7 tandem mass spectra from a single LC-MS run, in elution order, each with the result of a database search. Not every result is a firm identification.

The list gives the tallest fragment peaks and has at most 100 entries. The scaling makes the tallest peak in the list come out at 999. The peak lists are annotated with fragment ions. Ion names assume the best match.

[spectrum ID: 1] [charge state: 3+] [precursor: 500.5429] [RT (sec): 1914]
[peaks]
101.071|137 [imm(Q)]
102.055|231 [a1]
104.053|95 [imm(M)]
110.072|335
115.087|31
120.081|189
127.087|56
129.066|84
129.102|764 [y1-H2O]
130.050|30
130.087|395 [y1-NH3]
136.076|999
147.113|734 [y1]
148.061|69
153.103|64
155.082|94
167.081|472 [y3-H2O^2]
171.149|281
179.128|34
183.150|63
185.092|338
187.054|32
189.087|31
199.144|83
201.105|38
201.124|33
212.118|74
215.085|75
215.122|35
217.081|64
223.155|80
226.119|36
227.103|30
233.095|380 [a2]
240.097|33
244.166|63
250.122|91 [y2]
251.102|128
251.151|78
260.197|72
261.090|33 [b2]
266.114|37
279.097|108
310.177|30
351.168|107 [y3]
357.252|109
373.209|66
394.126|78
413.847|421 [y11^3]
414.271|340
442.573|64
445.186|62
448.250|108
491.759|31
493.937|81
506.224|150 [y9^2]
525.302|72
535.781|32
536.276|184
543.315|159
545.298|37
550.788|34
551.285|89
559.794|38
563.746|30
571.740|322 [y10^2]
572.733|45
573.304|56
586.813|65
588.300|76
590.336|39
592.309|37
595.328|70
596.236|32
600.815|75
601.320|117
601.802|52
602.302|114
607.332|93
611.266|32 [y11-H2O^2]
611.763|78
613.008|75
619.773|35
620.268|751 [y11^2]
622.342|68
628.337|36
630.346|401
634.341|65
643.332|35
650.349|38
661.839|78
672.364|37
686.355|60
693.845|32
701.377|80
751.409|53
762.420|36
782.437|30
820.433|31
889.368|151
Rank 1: EMPMCRQTGN[Deamidated]TCK
Reliability: 90%
Close rivals: EMPMCRQ[Deamidated]TGNTCK - 5%
These differ only in where the modification sits.
Precursor error: +2.1 ppm
Organism: Mus musculus
Precursor neutral mass: 1498.607 Da
Stretches of unproven order: E1-M2, C5-N10

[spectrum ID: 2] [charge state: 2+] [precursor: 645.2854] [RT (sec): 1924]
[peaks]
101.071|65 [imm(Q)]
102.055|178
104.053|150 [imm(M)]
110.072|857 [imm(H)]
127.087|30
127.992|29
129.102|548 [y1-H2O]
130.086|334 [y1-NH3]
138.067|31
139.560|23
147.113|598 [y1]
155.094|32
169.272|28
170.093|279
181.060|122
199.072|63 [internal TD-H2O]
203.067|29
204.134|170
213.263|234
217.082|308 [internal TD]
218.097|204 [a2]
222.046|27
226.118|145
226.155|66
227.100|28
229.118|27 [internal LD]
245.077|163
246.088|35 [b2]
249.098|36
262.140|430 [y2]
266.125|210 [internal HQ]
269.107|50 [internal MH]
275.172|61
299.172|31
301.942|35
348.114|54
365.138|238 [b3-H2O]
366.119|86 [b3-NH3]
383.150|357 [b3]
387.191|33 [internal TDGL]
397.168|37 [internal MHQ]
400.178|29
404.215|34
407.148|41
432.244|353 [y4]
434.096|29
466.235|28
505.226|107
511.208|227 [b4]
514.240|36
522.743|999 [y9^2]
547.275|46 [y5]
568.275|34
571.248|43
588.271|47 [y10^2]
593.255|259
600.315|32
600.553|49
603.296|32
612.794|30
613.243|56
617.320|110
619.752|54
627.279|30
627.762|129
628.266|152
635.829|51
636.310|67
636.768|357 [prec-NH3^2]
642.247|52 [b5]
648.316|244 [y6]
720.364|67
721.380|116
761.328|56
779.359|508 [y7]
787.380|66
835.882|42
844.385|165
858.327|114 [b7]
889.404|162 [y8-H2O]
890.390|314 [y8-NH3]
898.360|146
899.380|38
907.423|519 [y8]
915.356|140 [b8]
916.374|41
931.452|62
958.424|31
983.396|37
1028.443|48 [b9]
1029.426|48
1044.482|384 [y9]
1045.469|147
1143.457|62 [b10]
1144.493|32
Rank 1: NMHQMTDGLDK
Reliability: 99%
Close rivals: none
Precursor error: +1.7 ppm
Precursor neutral mass: 1288.556 Da
Stretches of unproven order: none

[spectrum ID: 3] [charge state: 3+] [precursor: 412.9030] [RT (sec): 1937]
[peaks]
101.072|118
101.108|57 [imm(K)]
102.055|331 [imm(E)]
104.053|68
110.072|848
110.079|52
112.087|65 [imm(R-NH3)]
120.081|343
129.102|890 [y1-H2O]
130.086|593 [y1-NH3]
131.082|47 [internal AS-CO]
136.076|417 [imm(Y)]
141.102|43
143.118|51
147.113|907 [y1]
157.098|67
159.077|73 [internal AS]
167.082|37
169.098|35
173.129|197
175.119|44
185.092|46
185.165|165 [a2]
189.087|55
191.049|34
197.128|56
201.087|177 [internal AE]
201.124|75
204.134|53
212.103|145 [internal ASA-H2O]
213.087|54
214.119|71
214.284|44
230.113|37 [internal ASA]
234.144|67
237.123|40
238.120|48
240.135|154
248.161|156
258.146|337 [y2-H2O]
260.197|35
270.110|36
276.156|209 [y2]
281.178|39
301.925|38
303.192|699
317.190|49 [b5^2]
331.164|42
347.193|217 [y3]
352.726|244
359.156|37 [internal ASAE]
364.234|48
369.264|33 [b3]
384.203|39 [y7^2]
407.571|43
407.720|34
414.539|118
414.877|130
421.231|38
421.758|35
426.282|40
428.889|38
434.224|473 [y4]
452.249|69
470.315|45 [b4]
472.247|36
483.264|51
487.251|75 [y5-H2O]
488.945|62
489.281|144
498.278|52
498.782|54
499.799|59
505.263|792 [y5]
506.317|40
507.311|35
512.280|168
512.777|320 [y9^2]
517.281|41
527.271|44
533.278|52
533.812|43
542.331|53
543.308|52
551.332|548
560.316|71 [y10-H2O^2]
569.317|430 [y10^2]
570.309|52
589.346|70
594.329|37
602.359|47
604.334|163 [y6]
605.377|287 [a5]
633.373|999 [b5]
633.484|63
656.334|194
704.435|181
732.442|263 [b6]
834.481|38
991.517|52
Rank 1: VLRTYVASAEK
Reliability: 99%
Close rivals: none
Precursor error: -0.2 ppm
Organism: Mus musculus
Precursor neutral mass: 1235.687 Da
Stretches of unproven order: none

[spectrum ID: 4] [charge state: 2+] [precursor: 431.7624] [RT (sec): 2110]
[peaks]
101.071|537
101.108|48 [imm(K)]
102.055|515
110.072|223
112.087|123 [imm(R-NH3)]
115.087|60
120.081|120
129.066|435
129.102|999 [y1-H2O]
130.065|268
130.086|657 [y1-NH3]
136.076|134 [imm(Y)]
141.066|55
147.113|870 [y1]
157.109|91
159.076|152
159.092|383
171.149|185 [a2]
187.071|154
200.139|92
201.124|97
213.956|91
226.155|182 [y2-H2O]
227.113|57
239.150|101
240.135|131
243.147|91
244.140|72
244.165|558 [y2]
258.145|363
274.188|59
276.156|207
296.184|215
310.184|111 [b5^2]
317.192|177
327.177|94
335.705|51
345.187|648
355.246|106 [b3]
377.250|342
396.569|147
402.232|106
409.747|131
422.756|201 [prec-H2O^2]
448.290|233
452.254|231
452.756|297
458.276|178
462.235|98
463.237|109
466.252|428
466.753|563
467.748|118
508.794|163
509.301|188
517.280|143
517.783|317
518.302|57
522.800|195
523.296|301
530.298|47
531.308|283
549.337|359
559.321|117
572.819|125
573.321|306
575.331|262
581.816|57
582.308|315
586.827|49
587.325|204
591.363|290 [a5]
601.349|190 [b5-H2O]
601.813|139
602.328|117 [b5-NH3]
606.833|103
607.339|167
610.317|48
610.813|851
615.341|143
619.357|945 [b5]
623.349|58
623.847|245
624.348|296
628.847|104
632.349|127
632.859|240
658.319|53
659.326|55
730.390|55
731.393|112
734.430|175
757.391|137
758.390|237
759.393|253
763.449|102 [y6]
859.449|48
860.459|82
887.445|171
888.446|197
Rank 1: VVRYTPK
Reliability: 95%
Close rivals: none
Precursor error: +3.5 ppm
Precursor neutral mass: 861.510 Da
Cleavage: one end was not made by the enzyme
Stretches of unproven order: V2-R3, Y4-T5

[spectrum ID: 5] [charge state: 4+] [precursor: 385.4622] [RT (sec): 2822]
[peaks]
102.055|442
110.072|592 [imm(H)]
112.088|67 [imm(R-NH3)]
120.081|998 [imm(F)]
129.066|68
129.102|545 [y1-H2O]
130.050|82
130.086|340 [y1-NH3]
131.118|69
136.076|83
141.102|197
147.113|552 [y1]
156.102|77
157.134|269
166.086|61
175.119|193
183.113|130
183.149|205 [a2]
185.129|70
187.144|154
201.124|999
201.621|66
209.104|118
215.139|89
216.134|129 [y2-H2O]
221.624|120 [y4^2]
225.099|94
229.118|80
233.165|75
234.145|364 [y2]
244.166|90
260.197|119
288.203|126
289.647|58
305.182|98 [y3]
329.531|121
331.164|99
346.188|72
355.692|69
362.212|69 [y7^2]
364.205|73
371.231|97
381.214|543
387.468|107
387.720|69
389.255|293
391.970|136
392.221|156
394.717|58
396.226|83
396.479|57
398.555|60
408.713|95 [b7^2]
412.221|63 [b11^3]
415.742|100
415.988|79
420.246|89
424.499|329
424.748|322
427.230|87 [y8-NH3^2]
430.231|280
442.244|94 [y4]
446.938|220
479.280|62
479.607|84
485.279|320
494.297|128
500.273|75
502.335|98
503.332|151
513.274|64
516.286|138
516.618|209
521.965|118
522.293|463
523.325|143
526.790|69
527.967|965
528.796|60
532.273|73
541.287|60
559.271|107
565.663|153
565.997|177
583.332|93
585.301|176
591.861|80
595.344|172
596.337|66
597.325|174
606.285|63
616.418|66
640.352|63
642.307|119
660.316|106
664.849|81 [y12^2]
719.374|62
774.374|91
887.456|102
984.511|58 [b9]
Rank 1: PLAQRCFPAIHASK
Reliability: 99%
Close rivals: none
Precursor error: +0.6 ppm
Organism: Mus musculus
Precursor neutral mass: 1537.820 Da
Stretches of unproven order: P1-L2, A3-F7, P8-A9

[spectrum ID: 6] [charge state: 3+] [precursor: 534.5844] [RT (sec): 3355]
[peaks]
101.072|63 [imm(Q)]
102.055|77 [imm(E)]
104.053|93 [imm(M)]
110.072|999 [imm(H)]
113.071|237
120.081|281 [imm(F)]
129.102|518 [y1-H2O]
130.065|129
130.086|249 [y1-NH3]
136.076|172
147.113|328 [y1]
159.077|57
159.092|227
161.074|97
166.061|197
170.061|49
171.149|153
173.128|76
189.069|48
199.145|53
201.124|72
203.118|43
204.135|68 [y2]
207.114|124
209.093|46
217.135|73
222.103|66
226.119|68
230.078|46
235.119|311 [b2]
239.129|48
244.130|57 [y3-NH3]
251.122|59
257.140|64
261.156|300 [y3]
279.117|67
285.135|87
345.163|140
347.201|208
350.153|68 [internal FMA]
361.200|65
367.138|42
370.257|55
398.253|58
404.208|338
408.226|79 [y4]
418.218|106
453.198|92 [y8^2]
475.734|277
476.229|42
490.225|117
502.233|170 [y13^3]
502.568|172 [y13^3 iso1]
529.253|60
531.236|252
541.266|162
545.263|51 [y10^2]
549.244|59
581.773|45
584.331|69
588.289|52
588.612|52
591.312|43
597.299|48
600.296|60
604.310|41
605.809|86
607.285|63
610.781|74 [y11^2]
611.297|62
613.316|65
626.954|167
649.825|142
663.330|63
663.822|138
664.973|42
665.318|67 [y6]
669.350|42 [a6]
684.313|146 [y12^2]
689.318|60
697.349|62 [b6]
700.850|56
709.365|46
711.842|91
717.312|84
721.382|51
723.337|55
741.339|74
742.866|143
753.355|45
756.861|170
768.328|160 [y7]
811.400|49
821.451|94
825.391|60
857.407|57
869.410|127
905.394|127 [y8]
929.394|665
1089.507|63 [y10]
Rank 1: PHFMALHCQEFGGK
Reliability: 99%
Close rivals: none
Precursor error: +2.2 ppm
Organism: Mus musculus
Precursor neutral mass: 1600.731 Da
Stretches of unproven order: A5-L6, Q9-E10

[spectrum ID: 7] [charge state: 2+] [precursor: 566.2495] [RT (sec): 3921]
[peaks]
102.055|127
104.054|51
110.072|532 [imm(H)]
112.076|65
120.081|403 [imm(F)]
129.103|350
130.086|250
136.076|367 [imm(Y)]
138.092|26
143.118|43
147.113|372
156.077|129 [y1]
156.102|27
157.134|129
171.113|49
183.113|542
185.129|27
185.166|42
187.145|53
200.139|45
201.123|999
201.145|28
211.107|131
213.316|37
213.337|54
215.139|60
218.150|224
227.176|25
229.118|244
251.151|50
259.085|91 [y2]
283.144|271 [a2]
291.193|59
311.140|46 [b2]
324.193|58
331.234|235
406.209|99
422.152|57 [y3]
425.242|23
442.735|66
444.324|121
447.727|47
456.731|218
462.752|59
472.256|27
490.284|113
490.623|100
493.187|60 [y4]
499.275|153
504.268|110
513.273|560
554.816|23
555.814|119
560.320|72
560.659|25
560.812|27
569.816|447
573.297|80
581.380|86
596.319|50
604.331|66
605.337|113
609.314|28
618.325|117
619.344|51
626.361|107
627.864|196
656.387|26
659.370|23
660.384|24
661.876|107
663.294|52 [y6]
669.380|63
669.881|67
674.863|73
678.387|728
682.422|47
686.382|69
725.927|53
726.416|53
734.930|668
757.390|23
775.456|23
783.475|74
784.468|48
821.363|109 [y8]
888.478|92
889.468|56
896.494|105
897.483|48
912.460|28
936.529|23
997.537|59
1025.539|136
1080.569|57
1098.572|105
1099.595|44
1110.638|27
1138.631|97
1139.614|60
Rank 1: FYSAGLAYCH
Reliability: 60%
Close rivals: none
Precursor neutral mass: 1130.484 Da

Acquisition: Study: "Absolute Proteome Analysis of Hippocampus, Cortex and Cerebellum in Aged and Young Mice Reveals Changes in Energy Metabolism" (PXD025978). Taxon: Mus musculus. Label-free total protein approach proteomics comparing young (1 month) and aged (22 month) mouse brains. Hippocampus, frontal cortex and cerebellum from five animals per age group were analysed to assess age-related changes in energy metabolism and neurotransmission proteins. Brain regions lysed in SDS; MED FASP digestion with LysC then trypsin without cysteine alkylation; LC-MS/MS on Q Exactive HF; MaxQuant analysis with total protein approach quantification. Sample details: strain: C57BL/10J; extract: SDS lysate, MED FASP LysC and trypsin digest. The digesting enzyme was trypsin. The fragmentation method was HCD, and the measurements were made on Q Exactive HF.